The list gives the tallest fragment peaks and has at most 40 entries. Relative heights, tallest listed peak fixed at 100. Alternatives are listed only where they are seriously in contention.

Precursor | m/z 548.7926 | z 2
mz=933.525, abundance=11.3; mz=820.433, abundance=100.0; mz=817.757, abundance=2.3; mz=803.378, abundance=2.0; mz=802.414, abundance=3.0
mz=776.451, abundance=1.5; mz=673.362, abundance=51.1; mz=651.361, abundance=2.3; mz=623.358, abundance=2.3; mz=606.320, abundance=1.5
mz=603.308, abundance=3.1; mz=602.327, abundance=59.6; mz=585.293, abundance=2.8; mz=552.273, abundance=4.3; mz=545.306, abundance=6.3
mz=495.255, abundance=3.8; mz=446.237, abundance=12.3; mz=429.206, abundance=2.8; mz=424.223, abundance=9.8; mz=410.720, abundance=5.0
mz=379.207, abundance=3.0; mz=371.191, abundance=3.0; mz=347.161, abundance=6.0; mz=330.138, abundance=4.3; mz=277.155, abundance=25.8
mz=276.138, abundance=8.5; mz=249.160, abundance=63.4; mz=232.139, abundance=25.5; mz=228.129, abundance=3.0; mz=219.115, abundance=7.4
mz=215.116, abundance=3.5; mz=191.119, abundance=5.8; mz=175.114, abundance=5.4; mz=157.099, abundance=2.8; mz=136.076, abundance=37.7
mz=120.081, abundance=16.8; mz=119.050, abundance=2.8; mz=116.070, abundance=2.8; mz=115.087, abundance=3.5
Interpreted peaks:
232.139: y2 +GR
446.237: y4 +VD
545.306: y5 +V
602.327: y6 +G
673.362: y7 +A
820.433: y8 +F
410.720: y8++
933.525: y9 +L
277.155: b2 +YL
424.223: b3 +F
495.255: b4 +A
651.361: b6 +GV
215.116: y2-NH3
330.138: y3-NH3
429.206: y4-NH3
585.293: y6-NH3
802.414: y8-H2O
249.160: a2
623.358: a6
157.099: int. GV
371.191: int. GVVD
120.081: immonium F
136.076: immonium Y
Best candidate: YLFAGVVDGR
ID confidence: almost certain, 99%
Chemical formula: C51H77N13O14
Matched intensity: 88%
Neutral mass: 1095.571 Da

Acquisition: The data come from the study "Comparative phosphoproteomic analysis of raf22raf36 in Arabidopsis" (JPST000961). Sampled organism(s): Arabidopsis thaliana. Phosphopeptide-enriched protein digests from Arabidopsis plants analysed by LC-MS/MS on a TripleTOF 5600. Proteins were cut into peptides with trypsin. The measurements were made on TripleTOF 5600.